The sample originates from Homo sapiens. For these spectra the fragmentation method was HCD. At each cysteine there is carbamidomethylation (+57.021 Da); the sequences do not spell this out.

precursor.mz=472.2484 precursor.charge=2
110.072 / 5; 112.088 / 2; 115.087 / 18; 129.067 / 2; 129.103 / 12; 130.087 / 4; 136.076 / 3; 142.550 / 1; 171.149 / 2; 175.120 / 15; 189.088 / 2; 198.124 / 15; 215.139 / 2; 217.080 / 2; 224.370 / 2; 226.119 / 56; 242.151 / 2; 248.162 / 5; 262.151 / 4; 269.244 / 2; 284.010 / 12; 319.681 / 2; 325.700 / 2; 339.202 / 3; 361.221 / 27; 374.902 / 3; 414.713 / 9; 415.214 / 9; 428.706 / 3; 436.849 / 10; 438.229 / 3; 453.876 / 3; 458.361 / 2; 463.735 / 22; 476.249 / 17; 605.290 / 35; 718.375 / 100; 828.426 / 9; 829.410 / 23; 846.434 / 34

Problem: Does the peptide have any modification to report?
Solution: None.

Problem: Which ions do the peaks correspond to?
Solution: {"y(1)+": 175.120, "y(2)+": 262.151, "y(3)+": 361.221, "y(4)+": 476.249, "y(5)+": 605.290, "y(6)+": 718.375, "y(7)+": 846.434, "b(2)+": 226.119, "b(3)+": 339.202, "y(7)-H2O+": 828.426, "y(7)-NH3+": 829.410, "y(7)-H2O++": 414.713, "a(2)+": 198.124, "prec-NH3++": 463.735, "int(QL)": 242.151, "imm. R-NH3": 112.088, "y(7)-H2O++ iso1": 415.214}

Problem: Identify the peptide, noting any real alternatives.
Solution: PQLEDVSR, probability 0.99

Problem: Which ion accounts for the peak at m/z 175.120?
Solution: m/z 175.120 corresponds to y(1)+, i.e. the last residue (R), charge 1+.

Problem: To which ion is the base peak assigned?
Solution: That peak, m/z 718.375, is y(6)+: the last 6 residues (LEDVSR), charge 1+.

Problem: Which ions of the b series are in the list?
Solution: b2 and b3.